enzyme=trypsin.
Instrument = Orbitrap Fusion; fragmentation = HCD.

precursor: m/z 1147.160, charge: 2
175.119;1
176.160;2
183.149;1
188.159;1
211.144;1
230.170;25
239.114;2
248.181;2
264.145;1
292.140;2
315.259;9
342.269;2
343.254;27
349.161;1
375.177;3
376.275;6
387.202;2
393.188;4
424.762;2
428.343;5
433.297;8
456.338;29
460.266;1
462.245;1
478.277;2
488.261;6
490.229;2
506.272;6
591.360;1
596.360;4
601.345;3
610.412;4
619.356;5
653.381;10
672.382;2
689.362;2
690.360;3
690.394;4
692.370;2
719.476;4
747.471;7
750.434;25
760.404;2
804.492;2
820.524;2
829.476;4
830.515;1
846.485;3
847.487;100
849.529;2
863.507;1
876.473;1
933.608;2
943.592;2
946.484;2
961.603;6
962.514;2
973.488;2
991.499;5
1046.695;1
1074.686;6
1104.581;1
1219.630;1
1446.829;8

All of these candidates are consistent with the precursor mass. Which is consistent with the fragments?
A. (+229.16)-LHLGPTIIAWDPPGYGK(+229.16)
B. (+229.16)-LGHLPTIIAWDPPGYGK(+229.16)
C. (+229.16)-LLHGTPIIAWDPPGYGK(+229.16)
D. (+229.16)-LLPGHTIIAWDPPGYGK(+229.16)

Option D. b and y ions that find a matching peak: 13 for A, 13 for B, 13 for C and 15 for D.

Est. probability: 0.99
Peak identities: 183.149 is internal-LP-CO, 211.144 is internal-LP, 230.170 is tag ion, 239.114 is internal-HT, 292.140 is internal-PGH, 315.259 is a1, 343.254 is b1, 376.275 is y1, 393.188 is internal-PGHT, 428.343 is a2, 433.297 is y2, 456.338 is b2, 506.272 is internal-PGHTI, 596.360 is y3, 610.412 is b4, 619.356 is internal-PGHTII, 653.381 is y4, 719.476 is a5, 747.471 is b5, 750.434 is y5, 830.515 is b6-H2O, 847.487 is y6, 933.608 is a7, 943.592 is b7-H2O, 961.603 is b7, 962.514 is y7, 1046.695 is a8, 1074.686 is b8, 1219.630 is y9, 1446.829 is b11